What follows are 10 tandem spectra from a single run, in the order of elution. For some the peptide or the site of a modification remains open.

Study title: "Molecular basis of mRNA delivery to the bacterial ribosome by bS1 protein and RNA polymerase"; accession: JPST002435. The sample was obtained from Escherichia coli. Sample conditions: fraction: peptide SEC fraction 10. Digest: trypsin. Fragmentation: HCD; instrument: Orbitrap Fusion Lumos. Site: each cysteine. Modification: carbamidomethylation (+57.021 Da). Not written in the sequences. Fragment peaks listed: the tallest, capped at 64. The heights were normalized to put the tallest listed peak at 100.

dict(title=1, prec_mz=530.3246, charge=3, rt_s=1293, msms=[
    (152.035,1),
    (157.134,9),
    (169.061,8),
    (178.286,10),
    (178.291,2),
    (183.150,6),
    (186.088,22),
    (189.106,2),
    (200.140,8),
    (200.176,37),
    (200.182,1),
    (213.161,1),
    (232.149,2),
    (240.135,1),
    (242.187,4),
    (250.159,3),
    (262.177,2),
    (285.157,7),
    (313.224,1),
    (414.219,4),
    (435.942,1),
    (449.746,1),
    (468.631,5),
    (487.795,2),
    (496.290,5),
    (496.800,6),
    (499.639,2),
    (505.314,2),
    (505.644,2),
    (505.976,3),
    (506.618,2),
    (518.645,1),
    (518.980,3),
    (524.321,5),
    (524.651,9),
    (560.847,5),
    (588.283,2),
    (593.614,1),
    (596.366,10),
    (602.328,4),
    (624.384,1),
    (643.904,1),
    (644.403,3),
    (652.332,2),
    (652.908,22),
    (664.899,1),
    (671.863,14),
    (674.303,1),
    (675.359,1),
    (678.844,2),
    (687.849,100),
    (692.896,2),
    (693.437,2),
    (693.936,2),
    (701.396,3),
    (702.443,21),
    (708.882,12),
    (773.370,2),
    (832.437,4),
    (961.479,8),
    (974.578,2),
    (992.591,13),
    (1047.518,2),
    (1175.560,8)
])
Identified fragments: no ion series assigned
Best match: none found

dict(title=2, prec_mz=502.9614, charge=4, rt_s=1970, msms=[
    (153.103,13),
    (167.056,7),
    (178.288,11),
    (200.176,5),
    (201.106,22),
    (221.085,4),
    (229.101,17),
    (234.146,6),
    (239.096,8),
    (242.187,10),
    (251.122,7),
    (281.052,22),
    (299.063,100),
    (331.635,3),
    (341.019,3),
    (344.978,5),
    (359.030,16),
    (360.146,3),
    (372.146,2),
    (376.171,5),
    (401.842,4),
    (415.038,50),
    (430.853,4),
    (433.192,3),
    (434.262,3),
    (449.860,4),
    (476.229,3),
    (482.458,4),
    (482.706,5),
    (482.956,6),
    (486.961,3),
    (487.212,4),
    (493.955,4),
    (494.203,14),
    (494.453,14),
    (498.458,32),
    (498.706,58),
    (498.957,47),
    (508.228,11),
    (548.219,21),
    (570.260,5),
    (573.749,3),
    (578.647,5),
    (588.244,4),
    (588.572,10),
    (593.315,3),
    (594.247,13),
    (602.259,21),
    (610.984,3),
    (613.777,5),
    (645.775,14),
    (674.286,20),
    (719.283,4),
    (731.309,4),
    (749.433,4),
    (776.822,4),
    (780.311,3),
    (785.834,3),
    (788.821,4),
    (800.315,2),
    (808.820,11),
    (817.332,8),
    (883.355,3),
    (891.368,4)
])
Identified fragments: 234.146 is y2 +SK | 434.262 is y4 +SL | 508.228 is y8^2 | 573.749 is y9^2 +M | 602.259 is y10^2 +G | 401.842 is y10^3 | 645.775 is y11^2 +S | 430.853 is y11^3 | 674.286 is y12^2 +G | 449.860 is y12^3 | 731.309 is y13^2 +N | 788.821 is y14^2 +D | 817.332 is y15^2 +G | 594.247 is y16^3 +F | 229.101 is b2 +PM | 376.171 is b3 +F | 433.192 is b4 +G | 548.219 is b5 +D | 719.283 is b7 +NG | 476.229 is y8-CH4SO^2 | 570.260 is y10-CH4SO^2 | 613.777 is y11-CH4SO^2 | 780.311 is y14-NH3^2 | 808.820 is y15-NH3^2 | 201.106 is a2 | 486.961 is precursor-CH4SO^4 | 498.458 is precursor-H2O^4 | 498.706 is precursor-NH3^4 | 487.212 is precursor-CH4SO^4 M+1 | 498.957 is precursor-NH3^4 M+1
Best match: PMFGDNGSGMHCHM(+15.99)SLSK [0.90]
PTMs: oxidation on M14

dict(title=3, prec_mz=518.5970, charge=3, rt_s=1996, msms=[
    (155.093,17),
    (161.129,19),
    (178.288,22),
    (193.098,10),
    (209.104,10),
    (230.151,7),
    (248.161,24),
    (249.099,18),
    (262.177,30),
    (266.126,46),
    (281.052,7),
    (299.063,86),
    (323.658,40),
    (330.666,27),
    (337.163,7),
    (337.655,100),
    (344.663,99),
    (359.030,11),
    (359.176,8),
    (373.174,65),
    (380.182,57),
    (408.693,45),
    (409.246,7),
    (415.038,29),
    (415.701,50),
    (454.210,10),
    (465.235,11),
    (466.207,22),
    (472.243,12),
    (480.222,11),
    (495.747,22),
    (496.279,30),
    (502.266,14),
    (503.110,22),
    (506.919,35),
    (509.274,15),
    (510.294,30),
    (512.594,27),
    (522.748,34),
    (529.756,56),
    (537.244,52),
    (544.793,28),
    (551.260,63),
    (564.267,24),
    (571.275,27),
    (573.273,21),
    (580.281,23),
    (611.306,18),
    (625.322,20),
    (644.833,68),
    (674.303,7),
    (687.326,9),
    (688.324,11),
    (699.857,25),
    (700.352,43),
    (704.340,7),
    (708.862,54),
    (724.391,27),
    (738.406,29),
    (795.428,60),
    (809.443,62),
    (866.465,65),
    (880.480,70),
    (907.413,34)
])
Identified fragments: no ion series assigned
Best match: no peptide assigned

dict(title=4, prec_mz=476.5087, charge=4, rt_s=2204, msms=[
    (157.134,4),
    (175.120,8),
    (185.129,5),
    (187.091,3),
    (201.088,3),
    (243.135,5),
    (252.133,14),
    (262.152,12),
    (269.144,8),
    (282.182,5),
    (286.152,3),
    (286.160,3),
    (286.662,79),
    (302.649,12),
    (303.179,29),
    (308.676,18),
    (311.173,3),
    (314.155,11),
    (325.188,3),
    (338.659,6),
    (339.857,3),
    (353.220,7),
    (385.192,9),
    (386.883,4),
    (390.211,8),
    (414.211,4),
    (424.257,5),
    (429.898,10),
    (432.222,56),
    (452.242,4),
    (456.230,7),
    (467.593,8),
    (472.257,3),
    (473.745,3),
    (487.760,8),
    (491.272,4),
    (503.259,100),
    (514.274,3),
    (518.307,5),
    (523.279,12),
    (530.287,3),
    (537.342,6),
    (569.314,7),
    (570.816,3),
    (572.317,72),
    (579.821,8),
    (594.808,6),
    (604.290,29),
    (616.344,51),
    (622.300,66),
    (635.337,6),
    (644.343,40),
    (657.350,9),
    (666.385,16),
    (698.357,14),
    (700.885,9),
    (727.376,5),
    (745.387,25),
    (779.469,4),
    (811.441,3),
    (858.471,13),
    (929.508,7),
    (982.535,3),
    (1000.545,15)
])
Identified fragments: no ion series assigned
Best match: no peptide assigned

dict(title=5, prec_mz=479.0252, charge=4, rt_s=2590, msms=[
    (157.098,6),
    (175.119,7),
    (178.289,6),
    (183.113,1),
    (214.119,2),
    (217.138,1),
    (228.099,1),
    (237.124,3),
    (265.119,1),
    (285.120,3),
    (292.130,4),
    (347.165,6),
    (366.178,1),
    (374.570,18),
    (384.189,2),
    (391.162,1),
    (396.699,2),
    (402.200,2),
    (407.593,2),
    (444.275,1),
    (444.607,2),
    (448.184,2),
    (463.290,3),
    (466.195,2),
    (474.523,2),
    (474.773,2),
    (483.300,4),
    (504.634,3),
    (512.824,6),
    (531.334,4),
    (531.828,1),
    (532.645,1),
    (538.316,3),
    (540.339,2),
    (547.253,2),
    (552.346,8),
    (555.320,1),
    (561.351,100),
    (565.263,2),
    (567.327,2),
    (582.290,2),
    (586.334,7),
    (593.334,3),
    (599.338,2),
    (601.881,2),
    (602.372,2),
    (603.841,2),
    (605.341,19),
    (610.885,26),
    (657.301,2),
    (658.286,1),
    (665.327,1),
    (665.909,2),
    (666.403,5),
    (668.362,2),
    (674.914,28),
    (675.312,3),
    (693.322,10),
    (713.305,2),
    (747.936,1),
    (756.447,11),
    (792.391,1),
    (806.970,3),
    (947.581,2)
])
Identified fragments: 175.119 is y1 +R | 463.290 is y7^2 | 512.824 is y8^2 +V | 561.351 is y9^2 +P | 374.570 is y9^3 | 610.885 is y10^2 +V | 407.593 is y10^3 | 674.914 is y11^2 +Q | 756.447 is y12^2 +Y | 504.634 is y12^3 | 806.970 is y13^2 +T | 538.316 is y13^3 | 567.327 is y14^3 +S | 586.334 is y15^3 +G | 605.341 is y16^3 +G | 157.098 is b2 +VG | 214.119 is b3 +G | 402.200 is b5 +ST | 565.263 is b6 +Y | 693.322 is b7 +Q | 792.391 is b8 +V | 552.346 is y9-H2O^2 | 601.881 is y10-H2O^2 | 602.372 is y10-NH3^2 | 665.909 is y11-H2O^2 | 747.936 is y12-NH3^2 | 384.189 is b5-H2O | 547.253 is b6-H2O | 675.312 is b7-H2O | 665.327 is a7 | 474.523 is precursor-H2O^4 | 474.773 is precursor-NH3^4 | 237.124 is internal-TY-CO | 265.119 is internal-TY | 292.130 is internal-YQ
Best match: VGGSTYQVPVE(+14.02)VRPVRR [0.40]; else VGGSTYQVPVEVR(+14.02)PVRR [0.20]; else VGGSTYQVPVEVRPVR(+14.02)R [0.20]

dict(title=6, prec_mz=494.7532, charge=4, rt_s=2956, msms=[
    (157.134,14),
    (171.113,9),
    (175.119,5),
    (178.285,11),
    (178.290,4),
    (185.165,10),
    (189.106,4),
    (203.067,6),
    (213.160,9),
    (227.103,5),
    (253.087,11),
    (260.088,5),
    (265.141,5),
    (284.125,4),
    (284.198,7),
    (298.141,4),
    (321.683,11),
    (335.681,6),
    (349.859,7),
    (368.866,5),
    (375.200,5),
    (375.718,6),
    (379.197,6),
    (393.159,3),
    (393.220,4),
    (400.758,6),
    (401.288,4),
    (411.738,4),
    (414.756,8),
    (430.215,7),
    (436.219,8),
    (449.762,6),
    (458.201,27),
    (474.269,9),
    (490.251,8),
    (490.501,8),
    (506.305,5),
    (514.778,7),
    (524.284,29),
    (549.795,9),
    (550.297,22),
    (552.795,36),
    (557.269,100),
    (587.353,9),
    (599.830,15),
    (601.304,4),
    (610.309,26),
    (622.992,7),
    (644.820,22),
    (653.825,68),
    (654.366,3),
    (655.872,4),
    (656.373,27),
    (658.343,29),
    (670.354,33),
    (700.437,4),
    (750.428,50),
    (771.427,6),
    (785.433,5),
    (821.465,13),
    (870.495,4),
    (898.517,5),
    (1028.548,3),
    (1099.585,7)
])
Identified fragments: 175.119 is y1 +R | 401.288 is y3 +IL | 750.428 is y6 +PHD | 375.718 is y6^2 | 821.465 is y7 +A | 524.284 is y9^2 +PE | 349.859 is y9^3 | 552.795 is y10^2 +G | 368.866 is y10^3 | 610.309 is y11^2 +D | 653.825 is y12^2 +S | 436.219 is y12^3 | 458.201 is b4 | 557.269 is b5 +V | 670.354 is b6 +I | 335.681 is b6^2 | 379.197 is b7^2 +S | 601.304 is b17^3 | 644.820 is y12-H2O^2 | 490.251 is precursor-H2O^4 | 490.501 is precursor-NH3^4 | 185.165 is internal-VI-CO | 203.067 is internal-SD | 213.160 is internal-VI | 227.103 is internal-PE | 260.088 is internal-SDG | 284.125 is internal-GPE | 298.141 is internal-PEA
Best match: ERGDVISDGPEAPHDILR [0.99]
PTMs: none | Cleavage: one end was not made by the enzyme

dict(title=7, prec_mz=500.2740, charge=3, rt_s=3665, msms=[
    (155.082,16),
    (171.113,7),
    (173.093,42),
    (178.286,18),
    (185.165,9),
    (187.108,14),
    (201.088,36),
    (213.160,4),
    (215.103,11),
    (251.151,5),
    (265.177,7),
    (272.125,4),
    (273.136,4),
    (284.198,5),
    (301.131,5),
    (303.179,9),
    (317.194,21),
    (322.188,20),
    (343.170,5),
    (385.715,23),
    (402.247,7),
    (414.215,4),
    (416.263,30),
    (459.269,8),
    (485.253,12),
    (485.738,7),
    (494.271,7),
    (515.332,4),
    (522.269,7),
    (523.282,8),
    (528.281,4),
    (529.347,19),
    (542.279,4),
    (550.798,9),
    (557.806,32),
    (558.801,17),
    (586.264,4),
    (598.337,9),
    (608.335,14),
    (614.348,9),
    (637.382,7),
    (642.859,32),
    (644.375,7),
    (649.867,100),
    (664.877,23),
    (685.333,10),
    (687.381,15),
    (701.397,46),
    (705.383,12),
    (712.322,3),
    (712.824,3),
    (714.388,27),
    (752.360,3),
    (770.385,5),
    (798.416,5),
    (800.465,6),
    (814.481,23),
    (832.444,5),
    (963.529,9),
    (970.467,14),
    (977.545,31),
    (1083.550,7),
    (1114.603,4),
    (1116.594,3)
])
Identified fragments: 317.194 is y2 +QR(+14.02) | 416.263 is y3 +V | 529.347 is y4 +L | 265.177 is y4^2 | 644.375 is y5 +D | 701.397 is y6 +G | 814.481 is y7 +I | 977.545 is y8 +Y | 1114.603 is y9 +H | 557.806 is y9^2 | 614.348 is y10^2 +I | 649.867 is y11^2 +A | 714.388 is y12^2 +E | 201.088 is b2 +AE | 272.125 is b3 +A | 522.269 is b5 +IH | 685.333 is b6 +Y | 343.170 is b6^2 | 798.416 is b7 +I | 970.467 is b9 +GD | 485.738 is b9^2 | 1083.550 is b10 +L | 542.279 is b10^2 | 705.383 is y12-H2O^2 | 173.093 is a2 | 494.271 is precursor-H2O^3 | 171.113 is internal-IG | 185.165 is internal-LV-CO | 213.160 is internal-LV | 251.151 is internal-IH | 273.136 is internal-HY-CO | 301.131 is internal-HY | 322.188 is internal-AIH | 414.215 is internal-IHY | 485.253 is internal-AIHY
Best match: AEAIHYIGDLVQR(+14.02) [0.85]
PTMs: methylation on R13

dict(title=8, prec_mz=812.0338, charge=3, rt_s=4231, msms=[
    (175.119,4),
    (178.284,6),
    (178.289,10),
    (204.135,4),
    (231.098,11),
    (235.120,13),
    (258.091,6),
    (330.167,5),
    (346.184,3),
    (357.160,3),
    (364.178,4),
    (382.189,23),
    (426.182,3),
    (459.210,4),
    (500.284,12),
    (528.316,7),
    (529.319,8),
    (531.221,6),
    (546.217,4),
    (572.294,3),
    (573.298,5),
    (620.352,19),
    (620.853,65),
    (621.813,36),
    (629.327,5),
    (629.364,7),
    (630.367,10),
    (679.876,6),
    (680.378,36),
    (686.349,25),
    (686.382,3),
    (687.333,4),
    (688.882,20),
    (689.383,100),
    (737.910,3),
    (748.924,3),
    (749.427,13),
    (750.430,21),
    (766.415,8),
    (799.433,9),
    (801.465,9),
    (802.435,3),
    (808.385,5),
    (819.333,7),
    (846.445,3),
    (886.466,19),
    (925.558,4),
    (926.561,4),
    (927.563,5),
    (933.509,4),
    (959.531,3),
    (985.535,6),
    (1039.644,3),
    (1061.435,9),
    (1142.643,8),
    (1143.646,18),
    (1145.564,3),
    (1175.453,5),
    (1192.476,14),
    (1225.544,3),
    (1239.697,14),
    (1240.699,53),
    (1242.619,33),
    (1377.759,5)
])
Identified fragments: 175.119 is y1 +R | 500.284 is y4 +PVE | 629.327 is y5 +E | 686.349 is y6 +G | 799.433 is y7 +L | 886.466 is y8 +S | 985.535 is y9 +V | 1145.564 is y10 +C | 1242.619 is y11 +P | 621.813 is y11^2 | 687.333 is y12^2 +M | 808.385 is y14^2 +NQ | 546.217 is b5 | 819.333 is b7 +CI | 1061.435 is b9 +NQ | 1192.476 is b10 +M | 1175.453 is b10-NH3 | 357.160 is internal-QMP
Best match: SN(+0.98)QNTCINQMPCVSLGEPVER [0.45]; else SNQN(+0.98)TCINQMPCVSLGEPVER [0.40]; else SNQ(+0.98)NTCINQMPCVSLGEPVER [0.10]

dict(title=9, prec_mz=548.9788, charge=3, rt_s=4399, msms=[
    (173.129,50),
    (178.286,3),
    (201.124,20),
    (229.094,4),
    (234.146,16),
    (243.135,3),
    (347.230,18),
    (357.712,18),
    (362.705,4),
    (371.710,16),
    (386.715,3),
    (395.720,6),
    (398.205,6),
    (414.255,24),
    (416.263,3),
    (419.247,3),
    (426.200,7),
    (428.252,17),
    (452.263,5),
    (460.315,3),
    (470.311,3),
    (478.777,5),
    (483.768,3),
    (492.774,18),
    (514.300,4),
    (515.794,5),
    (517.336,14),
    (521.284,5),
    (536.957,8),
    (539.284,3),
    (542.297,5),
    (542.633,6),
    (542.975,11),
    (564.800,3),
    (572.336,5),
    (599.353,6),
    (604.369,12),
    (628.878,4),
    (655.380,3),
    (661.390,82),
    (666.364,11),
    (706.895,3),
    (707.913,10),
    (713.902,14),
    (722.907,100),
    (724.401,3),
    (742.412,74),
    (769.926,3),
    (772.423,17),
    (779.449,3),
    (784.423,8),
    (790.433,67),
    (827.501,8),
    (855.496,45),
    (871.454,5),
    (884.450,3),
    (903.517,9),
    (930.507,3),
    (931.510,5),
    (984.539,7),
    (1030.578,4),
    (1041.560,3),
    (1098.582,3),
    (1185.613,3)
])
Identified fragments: 234.146 is y2 +SK | 347.230 is y3 +L | 460.315 is y4 +I | 517.336 is y5 +G | 604.369 is y6 +S | 661.390 is y7 +G | 790.433 is y8 +E | 395.720 is y8^2 | 903.517 is y9 +I | 452.263 is y9^2 | 666.364 is y12^2 +REE(+14.02) | 722.907 is y13^2 +L | 779.449 is y14^2 +L | 201.124 is b2 +SL | 470.311 is b4 +LR | 599.353 is b5 +E | 742.412 is b6 +E(+14.02) | 371.710 is b6^2 | 855.496 is b7 +I | 428.252 is b7^2 | 984.539 is b8 +E | 492.774 is b8^2 | 1041.560 is b9 +G | 521.284 is b9^2 | 564.800 is b10^2 +S | 1185.613 is b11 +G | 772.423 is y8-H2O | 386.715 is y8-H2O^2 | 713.902 is y13-H2O^2 | 724.401 is b6-H2O | 362.705 is b6-H2O^2 | 419.247 is b7-H2O^2 | 483.768 is b8-H2O^2 | 173.129 is a2 | 827.501 is a7 | 542.975 is precursor-H2O^3 | 243.135 is internal-IE | 542.297 is internal-LREE(+14.02)
Best match: SLLREE(+14.02)IEGSGILSK [0.85]
PTMs: methylation on E6

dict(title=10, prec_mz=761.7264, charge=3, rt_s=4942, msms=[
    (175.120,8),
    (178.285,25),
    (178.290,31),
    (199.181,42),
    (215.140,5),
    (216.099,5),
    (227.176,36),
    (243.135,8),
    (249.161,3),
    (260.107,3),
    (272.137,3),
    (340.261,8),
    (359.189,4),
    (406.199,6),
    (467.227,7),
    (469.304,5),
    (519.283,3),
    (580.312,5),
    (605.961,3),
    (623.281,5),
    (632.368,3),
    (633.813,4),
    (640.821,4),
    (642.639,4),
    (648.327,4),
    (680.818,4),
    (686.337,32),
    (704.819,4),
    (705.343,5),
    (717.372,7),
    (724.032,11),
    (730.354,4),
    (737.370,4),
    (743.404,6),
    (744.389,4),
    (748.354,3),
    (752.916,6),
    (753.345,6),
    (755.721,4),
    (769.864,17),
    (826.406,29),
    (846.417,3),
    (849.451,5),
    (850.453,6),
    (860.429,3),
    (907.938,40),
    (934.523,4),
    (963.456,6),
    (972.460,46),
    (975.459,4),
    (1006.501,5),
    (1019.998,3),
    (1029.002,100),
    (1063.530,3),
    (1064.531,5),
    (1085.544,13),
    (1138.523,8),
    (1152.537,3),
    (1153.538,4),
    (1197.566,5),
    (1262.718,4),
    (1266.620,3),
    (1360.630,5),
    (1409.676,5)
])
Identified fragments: 175.120 is y1 +R | 467.227 is y3 +YE | 580.312 is y4 +L | 717.372 is y5 +H | 359.189 is y5^2 | 846.417 is y6 +E | 975.459 is y7 +E | 1138.523 is y8 +Y | 1266.620 is y9 +K | 633.813 is y9^2 | 1409.676 is y10 +E(+14.02) | 705.343 is y10^2 | 769.864 is y11^2 +E | 826.406 is y12^2 +L | 907.938 is y13^2 +Y | 972.460 is y14^2 +E | 1029.002 is y15^2 +L | 686.337 is y15^3 | 1085.544 is y16^2 +L | 724.032 is y16^3 | 227.176 is b2 +LL | 340.261 is b3 +L | 469.304 is b4 +E | 632.368 is b5 +Y | 963.456 is y14-H2O^2 | 1019.998 is y15-H2O^2 | 199.181 is a2 | 755.721 is precursor-H2O^3 | 215.140 is internal-LE-CO | 243.135 is internal-LE | 406.199 is internal-LEY | 519.283 is internal-LLEY
Best match: LLLEYLEE(+14.02)KYEEHLYER [0.85]
PTMs: methylation on E8